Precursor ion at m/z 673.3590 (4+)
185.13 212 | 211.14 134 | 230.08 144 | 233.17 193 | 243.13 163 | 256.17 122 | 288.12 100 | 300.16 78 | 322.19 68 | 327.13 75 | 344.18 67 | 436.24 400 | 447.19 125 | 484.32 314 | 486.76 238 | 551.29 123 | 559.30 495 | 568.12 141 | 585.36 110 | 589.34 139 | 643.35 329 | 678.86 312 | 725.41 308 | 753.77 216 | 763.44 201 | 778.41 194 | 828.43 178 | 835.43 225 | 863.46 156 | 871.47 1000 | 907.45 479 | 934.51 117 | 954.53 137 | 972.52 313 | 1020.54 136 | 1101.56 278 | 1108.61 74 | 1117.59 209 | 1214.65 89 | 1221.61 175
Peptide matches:
1. LFKPSFDVTDALAALETPNAASQKR [90%]
Modifications: none
Monoisotopic mass: 2689.4075 Da
Mass error: -0.2 ppm
Explained intensity: 58%
Cleavages seen: 11 of 24
Observed mass: 2689.407 Da
Ions assigned:
  185.13 int AL
  233.17 a2
  243.13 int LE
  256.17 int ALA
  288.12 int TDA
  300.16 int DAL
  344.18 int LET
  436.24 y8(2+)
  447.19 int PSFD
  486.76 y9(2+)
  551.29 y10(2+)
  589.34 y5
  643.35 y12(2+)
  678.86 y13(2+)
  828.43 y16(2+)
  835.43 b7
  871.47 y8
  934.51 b8
  972.52 y9
  1101.56 y10
  1214.65 y11
  1221.61 b11

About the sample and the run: The biological material was derived from Mus musculus. Sample conditions: material: nuclear extract; extract: GFP-trap immunoprecipitate. Enzyme: trypsin. The instrument was Q Exactive HF-X, and the fragmentation method was HCD.